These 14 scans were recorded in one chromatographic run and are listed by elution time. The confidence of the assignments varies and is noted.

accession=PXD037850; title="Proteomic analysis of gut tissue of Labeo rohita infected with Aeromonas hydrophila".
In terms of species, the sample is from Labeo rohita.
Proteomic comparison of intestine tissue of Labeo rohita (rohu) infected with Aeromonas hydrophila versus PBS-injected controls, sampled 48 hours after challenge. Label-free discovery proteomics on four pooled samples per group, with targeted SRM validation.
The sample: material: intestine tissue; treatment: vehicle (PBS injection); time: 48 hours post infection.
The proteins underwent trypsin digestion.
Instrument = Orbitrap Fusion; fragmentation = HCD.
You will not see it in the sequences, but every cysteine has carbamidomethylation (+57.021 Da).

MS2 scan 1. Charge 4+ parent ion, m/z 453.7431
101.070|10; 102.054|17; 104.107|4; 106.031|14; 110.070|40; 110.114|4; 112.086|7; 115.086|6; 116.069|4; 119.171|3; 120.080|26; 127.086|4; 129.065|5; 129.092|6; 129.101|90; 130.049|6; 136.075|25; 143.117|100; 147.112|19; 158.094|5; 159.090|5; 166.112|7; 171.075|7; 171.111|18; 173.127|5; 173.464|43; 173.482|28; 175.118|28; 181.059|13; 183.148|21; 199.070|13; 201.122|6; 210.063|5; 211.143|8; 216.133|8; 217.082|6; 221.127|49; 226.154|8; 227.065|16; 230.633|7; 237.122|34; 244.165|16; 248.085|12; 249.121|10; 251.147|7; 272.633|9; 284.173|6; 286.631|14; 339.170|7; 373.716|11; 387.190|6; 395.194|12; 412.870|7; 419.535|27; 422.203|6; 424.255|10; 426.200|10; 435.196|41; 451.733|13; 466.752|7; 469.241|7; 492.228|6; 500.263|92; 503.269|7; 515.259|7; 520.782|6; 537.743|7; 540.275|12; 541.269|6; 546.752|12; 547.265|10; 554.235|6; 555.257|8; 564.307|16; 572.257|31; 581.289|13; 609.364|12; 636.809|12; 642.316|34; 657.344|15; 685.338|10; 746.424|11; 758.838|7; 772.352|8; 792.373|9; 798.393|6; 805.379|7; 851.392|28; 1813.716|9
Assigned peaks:
ion	m/z
y8(2+)	500.263
b3	435.196
immonium H	110.070
b4	572.257
y1	175.118
immonium Y	136.075
immonium E	102.054
y9(2+)	564.307
a5	657.344
b4(2+)	286.631
y7(2+)	451.733
y6(2+)	395.194
b5	685.338
y6-NH3	772.352
immonium R-NH3	112.086
y2(2+)	166.112
y3(2+)	230.633
y1-NH3	158.094
Candidate: RYDHLKPIAEEERR
Estimated confidence: almost certain, 99%
Close rivals: nothing close

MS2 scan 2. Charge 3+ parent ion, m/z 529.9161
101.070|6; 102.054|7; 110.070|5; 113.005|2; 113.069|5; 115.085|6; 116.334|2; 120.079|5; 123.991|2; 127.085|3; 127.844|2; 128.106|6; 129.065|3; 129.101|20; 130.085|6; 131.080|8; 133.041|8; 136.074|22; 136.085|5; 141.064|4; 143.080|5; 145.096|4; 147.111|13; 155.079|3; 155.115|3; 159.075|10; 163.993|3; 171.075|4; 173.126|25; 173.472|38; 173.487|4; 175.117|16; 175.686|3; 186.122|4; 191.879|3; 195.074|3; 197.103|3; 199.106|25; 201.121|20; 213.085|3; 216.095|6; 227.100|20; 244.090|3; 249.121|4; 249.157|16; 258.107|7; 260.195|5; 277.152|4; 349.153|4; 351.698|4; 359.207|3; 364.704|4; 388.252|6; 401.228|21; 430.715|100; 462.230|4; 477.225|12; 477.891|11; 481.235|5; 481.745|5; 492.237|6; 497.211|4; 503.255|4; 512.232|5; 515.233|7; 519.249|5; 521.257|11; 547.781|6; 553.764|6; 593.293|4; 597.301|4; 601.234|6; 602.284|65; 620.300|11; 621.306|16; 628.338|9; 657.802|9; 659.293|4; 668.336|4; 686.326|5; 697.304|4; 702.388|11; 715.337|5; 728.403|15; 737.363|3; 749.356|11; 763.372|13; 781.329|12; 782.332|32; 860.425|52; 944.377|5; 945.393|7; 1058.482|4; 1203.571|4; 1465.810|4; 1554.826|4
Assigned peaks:
ion	m/z
y10(2+)	602.284
y1-H2O	129.101
y1	147.111
y12(3+)	477.225
b2	159.075
y11-H2O(2+)	657.802
a2	131.080
immonium C(cam)	133.041
immonium E	102.054
immonium Q	101.070
y3	388.252
y1-NH3	130.085
y9(2+)	553.764
y2	260.195
y12(2+)	715.337
y10-H2O(2+)	593.293
b2-H2O	141.064
y10	1203.571
Candidate: ASPEPGCEEKDQIK
Estimated confidence: highly likely, 90%
Close rivals: nothing close

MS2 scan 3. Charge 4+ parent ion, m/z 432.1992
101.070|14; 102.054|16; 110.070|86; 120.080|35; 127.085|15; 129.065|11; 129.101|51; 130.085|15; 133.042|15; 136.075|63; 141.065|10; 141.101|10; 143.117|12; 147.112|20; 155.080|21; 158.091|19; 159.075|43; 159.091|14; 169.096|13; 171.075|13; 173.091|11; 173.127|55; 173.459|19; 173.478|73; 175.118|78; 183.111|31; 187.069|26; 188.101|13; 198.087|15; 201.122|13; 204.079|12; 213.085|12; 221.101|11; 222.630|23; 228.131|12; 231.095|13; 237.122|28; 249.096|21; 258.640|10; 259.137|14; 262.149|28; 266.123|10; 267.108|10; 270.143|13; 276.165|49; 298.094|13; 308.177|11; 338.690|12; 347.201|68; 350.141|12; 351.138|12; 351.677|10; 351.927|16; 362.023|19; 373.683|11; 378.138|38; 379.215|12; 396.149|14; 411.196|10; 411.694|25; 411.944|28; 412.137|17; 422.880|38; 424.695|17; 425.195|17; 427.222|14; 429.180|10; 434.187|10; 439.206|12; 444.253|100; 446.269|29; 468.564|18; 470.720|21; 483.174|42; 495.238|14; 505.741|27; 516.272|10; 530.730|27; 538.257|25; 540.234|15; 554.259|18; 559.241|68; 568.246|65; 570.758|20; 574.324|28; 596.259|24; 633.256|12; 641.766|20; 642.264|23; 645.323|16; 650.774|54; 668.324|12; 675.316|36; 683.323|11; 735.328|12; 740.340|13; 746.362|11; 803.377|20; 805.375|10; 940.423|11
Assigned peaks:
ion	m/z
y4	444.253
immonium H	110.070
y1	175.118
y3	347.201
b9-H2O(2+)	559.241
b9(2+)	568.246
y2	276.165
b3-H2O	378.138
b8-H2O(2+)	530.730
b10(2+) 13C	642.264
y4(2+)	222.630
b10(2+)	641.766
y1-NH3	158.091
b6-H2O(2+) 13C	425.195
b6-H2O(2+)	424.695
a1	102.054
immonium Q	101.070
immonium W	159.091
b3	396.149
y4-NH3	427.222
y2-NH3	259.137
a2	231.095
int PAT	270.143
Candidate: EEHWQRPDGM[+15.9949]PATR
Estimated confidence: highly likely, 90%
Close rivals: nothing close

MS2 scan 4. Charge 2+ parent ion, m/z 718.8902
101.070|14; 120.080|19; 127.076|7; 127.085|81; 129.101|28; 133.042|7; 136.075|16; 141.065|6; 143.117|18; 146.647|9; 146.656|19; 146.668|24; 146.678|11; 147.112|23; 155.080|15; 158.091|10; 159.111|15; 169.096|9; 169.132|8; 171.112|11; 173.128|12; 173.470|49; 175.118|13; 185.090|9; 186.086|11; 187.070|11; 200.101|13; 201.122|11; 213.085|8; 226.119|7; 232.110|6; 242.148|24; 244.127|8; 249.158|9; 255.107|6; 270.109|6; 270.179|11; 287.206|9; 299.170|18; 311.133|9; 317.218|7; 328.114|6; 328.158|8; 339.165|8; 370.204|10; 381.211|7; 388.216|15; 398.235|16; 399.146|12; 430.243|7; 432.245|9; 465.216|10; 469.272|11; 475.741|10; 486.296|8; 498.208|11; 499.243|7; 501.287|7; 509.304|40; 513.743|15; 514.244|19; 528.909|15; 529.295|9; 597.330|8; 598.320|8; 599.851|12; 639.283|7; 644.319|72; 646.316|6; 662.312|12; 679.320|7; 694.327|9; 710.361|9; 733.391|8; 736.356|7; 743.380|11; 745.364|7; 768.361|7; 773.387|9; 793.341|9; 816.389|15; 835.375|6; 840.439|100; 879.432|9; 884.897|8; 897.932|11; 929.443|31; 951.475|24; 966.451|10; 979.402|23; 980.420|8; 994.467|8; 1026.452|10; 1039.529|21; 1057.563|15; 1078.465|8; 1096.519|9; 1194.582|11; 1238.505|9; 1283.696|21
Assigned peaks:
ion	m/z
y8	840.439
y6	644.319
a2	129.101
y9-NH3	951.475
y1	147.112
y10	1039.529
int GLQ	299.170
b4	398.235
immonium Q	101.070
int PDDA	399.146
b5	469.272
y7	743.380
b3	270.179
y9-H2O(2+)	475.741
int GLQA	370.204
y4	432.245
b6	597.330
int QAQ	328.158
y3	317.218
b4-NH3	381.211
int PDD	328.114
Candidate: VGLQAQPVPDDAVK
Estimated confidence: almost certain, 99%
Close rivals: nothing close

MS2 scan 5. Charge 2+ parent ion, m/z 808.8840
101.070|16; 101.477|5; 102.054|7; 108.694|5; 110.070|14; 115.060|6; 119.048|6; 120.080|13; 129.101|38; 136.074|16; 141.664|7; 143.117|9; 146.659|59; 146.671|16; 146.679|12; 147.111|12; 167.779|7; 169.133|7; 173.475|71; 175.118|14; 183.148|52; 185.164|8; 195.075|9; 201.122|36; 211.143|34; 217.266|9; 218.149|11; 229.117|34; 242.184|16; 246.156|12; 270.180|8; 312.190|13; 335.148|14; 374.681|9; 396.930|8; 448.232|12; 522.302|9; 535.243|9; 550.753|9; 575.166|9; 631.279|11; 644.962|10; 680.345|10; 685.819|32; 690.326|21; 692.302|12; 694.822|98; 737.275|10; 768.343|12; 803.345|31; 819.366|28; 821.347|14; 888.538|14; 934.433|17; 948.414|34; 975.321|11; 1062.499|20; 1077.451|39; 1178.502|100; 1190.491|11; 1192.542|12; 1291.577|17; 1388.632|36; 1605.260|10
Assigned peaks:
ion	m/z
y9	1178.502
y11(2+)	694.822
int PL-CO	183.148
y8	1077.451
y11	1388.632
a2	201.122
b2	229.117
y7	948.414
int PL	211.143
y11-H2O(2+)	685.819
y6	819.366
y5	690.326
y10	1291.577
immonium Q	101.070
y2	335.148
y1	175.118
int PLT	312.190
y3	448.232
immonium E	102.054
Candidate: VEPLTEEENQLCR
Estimated confidence: almost certain, 99%
Close rivals: nothing close

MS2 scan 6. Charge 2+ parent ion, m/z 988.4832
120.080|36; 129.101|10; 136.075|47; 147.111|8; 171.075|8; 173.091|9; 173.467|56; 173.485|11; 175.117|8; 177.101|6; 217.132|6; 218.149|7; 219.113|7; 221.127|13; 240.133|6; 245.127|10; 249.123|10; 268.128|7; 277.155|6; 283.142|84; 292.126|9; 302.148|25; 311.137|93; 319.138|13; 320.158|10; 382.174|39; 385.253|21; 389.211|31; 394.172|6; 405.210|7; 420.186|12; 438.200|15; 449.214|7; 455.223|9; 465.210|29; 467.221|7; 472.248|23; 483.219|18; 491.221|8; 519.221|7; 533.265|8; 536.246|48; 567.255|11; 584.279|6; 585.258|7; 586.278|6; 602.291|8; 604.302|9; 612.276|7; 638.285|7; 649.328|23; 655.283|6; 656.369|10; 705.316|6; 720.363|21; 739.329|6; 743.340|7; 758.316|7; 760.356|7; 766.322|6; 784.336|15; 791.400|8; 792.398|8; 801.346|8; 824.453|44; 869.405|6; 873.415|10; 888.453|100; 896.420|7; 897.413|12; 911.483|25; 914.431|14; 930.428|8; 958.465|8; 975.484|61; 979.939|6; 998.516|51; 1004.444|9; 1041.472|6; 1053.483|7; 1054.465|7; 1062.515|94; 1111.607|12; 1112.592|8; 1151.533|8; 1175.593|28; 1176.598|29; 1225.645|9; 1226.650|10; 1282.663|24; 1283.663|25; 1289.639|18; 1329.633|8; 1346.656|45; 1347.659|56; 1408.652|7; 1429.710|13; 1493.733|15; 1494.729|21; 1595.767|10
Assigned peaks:
ion	m/z
y9	888.453
y11	1062.515
b2	311.137
a2	283.142
y10	975.484
y14 13C	1347.659
y11-CH4SO	998.516
y5	536.246
immonium Y	136.075
y14	1346.656
y9-CH4SO	824.453
b3	382.174
immonium F	120.080
y4	389.211
b4-H2O	465.210
y12 13C	1176.598
y12	1175.593
y10-CH4SO	911.483
int FAT-H2O	302.148
y14-CH4SO 13C	1283.663
y14-CH4SO	1282.663
y6	649.328
y5-CH4SO	472.248
y7	720.363
y15 13C	1494.729
y13	1289.639
b4	483.219
y15	1493.733
b8	914.431
int FGN	319.138
int TF-CO	221.127
int TFGN	420.186
b8-NH3	897.413
y12-CH4SO	1111.607
y7-CH4SO	656.369
y13-CH4SO 13C	1226.650
int TF	249.123
y1-H2O	129.101
int FAT	320.158
a4	455.223
int AT	173.091
y13-CH4SO	1225.645
y14-NH3	1329.633
y1	147.111
y10-NH3	958.465
b7	801.346
y8	791.400
b5-H2O	612.276
b8-H2O	896.420
y2	218.149
int FATF	467.221
y5-NH3	519.221
int FA	219.113
int PAA	240.133
Candidate: YFATFGNLSSPAAIM[+15.9949]GNAK
Estimated confidence: almost certain, 99%
Close rivals: nothing close

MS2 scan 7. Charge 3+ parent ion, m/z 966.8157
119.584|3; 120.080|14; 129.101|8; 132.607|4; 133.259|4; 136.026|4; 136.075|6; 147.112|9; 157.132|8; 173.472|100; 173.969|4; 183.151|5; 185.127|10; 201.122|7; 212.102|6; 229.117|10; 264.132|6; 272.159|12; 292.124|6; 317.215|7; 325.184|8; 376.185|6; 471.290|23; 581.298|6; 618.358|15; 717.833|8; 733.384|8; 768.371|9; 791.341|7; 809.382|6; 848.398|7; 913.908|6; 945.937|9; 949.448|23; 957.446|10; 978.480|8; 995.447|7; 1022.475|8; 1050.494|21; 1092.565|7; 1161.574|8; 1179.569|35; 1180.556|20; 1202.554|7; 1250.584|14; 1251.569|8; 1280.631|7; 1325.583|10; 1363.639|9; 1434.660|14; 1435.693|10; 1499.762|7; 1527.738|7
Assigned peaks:
ion	m/z
y9	949.448
y5	471.290
y10	1050.494
y6	618.358
immonium F	120.080
y12	1250.584
b3	272.159
b2	185.127
b15(2+)	768.371
y1	147.112
y7	733.384
b12-H2O	1161.574
b4-H2O	325.184
y1-H2O	129.101
a2	157.132
y8	848.398
b11	1092.565
y3	317.215
int PGG	212.102
b12-H2O(2+)	581.298
Candidate: LASAAQLNSHVSPVCLAETTDDFPGGLK
Estimated confidence: highly likely, 90%
Close rivals: nothing close

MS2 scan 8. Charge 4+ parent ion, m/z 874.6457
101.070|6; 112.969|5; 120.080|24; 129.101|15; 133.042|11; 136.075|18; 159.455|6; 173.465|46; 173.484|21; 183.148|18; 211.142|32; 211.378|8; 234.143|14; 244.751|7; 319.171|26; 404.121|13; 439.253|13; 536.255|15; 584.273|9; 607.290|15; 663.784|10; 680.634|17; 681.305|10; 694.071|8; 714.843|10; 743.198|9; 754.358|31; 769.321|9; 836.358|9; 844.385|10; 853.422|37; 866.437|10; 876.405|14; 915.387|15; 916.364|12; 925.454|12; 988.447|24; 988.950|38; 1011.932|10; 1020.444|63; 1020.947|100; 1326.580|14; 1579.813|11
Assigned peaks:
ion	m/z
y17(2+) 13C	1020.947
y17(2+)	1020.444
y17-CH4SO(2+) 13C	988.950
b9	853.422
b8	754.358
y3	319.171
immonium F	120.080
y17-CH4SO(2+)	988.447
immonium Y	136.075
y17(3+)	680.634
b7	607.290
y15(2+)	915.387
b6	536.255
int PLID	439.253
int CQD	404.121
immonium C(cam)	133.042
y17-NH3(2+)	1011.932
b13-NH3(2+)	663.784
immonium Q	101.070
Candidate: GGHGQVAFVCQDSIPLIDSQTYHLM[+15.9949]CMDGSR
Estimated confidence: about even, 45%
Close rivals: GGHGQVAFVCQDSIPLIDSQTYHLMCM[+15.9949]DGSR [less likely, 15%]
Positional isomers that this scan does not fully resolve.

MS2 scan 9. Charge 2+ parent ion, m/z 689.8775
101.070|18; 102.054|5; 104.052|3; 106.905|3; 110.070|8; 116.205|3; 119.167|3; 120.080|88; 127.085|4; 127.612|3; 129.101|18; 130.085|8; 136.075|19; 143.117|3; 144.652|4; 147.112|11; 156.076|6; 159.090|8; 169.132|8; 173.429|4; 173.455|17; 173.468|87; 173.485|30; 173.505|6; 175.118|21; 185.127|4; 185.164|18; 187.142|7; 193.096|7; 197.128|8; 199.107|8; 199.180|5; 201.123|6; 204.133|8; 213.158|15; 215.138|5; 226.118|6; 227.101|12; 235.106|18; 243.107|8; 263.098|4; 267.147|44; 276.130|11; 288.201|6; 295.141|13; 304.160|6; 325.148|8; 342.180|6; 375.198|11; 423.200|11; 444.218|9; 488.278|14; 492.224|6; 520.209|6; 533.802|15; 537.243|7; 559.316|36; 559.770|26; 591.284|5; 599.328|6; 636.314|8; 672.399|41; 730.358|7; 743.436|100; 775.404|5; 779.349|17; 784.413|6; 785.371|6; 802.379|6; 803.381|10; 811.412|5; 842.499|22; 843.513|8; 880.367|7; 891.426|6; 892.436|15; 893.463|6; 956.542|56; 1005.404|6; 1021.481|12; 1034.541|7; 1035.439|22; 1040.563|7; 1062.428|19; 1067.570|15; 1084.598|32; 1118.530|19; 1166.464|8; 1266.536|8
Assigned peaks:
ion	m/z
y7	743.436
immonium F	120.080
y9	956.542
a2	267.147
y6	672.399
y5	559.316
y10	1084.598
y8	842.499
y1	175.118
immonium Q	101.070
y10-H2O(2+)	533.802
y10-NH3	1067.570
y4	488.278
b2	295.141
b3	423.200
int FQ	276.130
y3	375.198
b5	636.314
int QN	243.107
b4	537.243
y2	304.160
b4-NH3	520.209
immonium E	102.054
int AL	185.127
Candidate: FFQNVALALAER
Estimated confidence: almost certain, 99%
Close rivals: nothing close

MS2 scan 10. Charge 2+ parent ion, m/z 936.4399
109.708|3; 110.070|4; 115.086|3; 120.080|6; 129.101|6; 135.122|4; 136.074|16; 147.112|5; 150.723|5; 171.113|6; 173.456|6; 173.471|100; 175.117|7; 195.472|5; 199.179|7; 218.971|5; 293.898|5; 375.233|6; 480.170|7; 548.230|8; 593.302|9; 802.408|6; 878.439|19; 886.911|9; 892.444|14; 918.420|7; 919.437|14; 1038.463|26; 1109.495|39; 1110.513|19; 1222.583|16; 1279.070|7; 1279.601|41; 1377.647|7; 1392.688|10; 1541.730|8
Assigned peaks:
ion	m/z
y12	1279.601
y10	1109.495
y9	1038.463
y8	878.439
immonium Y	136.074
y11	1222.583
y13	1392.688
y5	593.302
y1	175.117
b5	480.170
y3	375.233
int LG	171.113
Candidate: GGSYDLGLACGVESMSLR
Estimated confidence: almost certain, 99%
Close rivals: nothing close

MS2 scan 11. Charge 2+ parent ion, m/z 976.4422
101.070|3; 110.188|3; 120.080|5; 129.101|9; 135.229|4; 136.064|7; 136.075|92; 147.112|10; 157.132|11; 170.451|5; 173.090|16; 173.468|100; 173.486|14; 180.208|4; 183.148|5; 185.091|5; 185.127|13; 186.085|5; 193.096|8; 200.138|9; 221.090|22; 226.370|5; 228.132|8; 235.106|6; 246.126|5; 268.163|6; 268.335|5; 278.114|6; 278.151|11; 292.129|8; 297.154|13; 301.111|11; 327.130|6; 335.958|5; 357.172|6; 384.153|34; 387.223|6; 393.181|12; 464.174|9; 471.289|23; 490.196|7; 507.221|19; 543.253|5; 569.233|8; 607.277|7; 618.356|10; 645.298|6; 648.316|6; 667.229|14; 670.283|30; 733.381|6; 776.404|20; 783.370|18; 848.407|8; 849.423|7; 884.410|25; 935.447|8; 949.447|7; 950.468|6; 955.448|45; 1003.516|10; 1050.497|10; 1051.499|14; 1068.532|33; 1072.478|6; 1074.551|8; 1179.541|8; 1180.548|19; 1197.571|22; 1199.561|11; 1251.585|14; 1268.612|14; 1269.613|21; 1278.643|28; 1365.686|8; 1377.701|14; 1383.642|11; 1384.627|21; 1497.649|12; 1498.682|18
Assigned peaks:
ion	m/z
immonium Y	136.075
y8	955.448
b3	384.153
y9	1068.532
y5	670.283
y7	884.410
b2	221.090
y10	1197.571
y11 13C	1269.613
y4	507.221
y10-NH3	1180.548
y6	783.370
int AT	173.090
y9-NH3	1051.499
y11	1268.612
b6-NH3	667.229
y11-NH3	1251.585
int IA	185.127
y3	393.181
y12	1383.642
y2	278.151
int AND	301.111
int IA-CO	157.132
y1	147.112
int YAND	464.174
y1-H2O	129.101
b5	569.233
a2	193.096
int GYA	292.129
y4-NH3	490.196
int YA	235.106
int YN	278.114
int AN	186.085
Candidate: YGYANDAEIATLYNDMK
Estimated confidence: almost certain, 99%
Close rivals: nothing close

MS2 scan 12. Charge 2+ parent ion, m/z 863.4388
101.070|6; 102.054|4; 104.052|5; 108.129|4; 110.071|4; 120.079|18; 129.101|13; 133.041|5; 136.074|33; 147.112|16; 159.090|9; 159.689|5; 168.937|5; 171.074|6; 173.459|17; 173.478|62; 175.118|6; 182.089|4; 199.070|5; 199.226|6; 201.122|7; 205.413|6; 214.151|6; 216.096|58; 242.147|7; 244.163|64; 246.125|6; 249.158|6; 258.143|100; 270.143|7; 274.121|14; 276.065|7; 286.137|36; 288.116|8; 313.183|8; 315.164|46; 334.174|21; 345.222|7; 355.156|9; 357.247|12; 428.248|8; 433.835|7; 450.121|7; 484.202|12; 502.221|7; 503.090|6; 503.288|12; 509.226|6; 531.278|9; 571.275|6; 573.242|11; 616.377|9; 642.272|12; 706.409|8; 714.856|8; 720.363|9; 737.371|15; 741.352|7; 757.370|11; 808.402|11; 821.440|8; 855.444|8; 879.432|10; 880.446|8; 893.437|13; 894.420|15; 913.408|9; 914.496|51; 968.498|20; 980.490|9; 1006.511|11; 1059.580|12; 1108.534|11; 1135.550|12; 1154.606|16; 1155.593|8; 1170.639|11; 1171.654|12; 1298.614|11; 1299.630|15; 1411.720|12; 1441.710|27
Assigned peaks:
ion	m/z
y2	244.163
b2	216.096
b3	315.164
immonium Y	136.074
y1	147.112
y8	893.437
y1-H2O	129.101
y10	1135.550
y9	1006.511
y11	1298.614
y5	531.278
int LAQ	313.183
int ATD	288.116
b4	428.248
immonium Q	101.070
b2-NH3	199.070
immonium E	102.054
Candidate: TNVLYELAQYATDPK
Estimated confidence: almost certain, 99%
Close rivals: nothing close

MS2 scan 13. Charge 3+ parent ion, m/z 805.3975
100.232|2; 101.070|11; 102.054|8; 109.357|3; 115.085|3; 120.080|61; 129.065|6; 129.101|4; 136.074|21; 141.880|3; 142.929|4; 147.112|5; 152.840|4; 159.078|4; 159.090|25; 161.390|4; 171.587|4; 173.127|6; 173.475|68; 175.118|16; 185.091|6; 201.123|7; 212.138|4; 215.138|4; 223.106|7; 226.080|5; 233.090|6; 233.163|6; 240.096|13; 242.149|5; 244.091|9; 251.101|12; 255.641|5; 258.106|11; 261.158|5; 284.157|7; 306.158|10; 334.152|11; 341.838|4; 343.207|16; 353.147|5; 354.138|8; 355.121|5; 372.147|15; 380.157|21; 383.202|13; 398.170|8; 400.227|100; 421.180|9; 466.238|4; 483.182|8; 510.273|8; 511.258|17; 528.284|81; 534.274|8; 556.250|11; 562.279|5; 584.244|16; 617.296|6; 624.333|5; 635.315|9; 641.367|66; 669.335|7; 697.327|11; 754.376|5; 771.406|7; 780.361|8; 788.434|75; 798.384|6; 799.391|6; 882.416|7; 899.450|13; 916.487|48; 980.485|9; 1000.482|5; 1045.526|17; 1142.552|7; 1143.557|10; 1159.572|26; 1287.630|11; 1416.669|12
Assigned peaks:
ion	m/z
y4	400.227
y5	528.284
y7	788.434
y6	641.367
immonium F	120.080
y8	916.487
y10	1159.572
immonium W	159.090
b3-H2O	380.157
immonium Y	136.074
y5-NH3	511.258
y9	1045.526
y3	343.207
y1	175.118
b4	584.244
int EQN	372.147
y4-NH3	383.202
int EQ-H2O	240.096
b2	251.101
y12	1416.669
int FW	334.152
b5	697.327
immonium Q	101.070
a4	556.250
int EQ	258.106
y11	1287.630
int FW-CO	306.158
y10-NH3 13C	1143.557
int NE	244.091
int SFW	421.180
b8-H2O	980.485
y11-H2O(2+)	635.315
b3	398.170
immonium E	102.054
b6-H2O	780.361
int EQN-H2O	354.138
a2	223.106
int TV	201.123
y10-NH3	1142.552
a5	669.335
y7-NH3	771.406
prec-H2O(3+)	799.391
b2-H2O	233.090
int TV-CO	173.127
b6	798.384
int FI-CO	233.163
int NE-H2O	226.080
y6-NH3	624.333
int IQ	242.149
y17-NH3(2+)	1000.482
int FI	261.158
int LT	215.138
Candidate: YSFWLTTVEQNEQFIQGPAR
Estimated confidence: almost certain, 99%
Close rivals: nothing close

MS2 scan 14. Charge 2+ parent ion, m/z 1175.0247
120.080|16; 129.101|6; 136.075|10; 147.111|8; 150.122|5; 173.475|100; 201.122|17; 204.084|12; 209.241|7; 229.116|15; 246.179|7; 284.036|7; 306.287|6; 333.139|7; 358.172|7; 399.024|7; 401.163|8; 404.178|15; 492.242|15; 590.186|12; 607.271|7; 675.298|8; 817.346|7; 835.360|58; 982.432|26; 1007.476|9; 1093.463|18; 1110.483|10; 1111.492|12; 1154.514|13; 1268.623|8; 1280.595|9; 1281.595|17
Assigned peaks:
ion	m/z
y7	835.360
y8	982.432
y9-NH3	1093.463
a2	201.122
immonium F	120.080
b2	229.116
y4	492.242
y9 13C	1111.492
int PMDMD	590.186
y9	1110.483
y11	1280.595
b6-H2O	675.298
y1	147.111
y2	246.179
y5	607.271
y7-H2O	817.346
b3-H2O	358.172
y1-H2O	129.101
Candidate: EVFTDTDNFGIQFPMDMDVK
Estimated confidence: highly likely, 90%
Close rivals: nothing close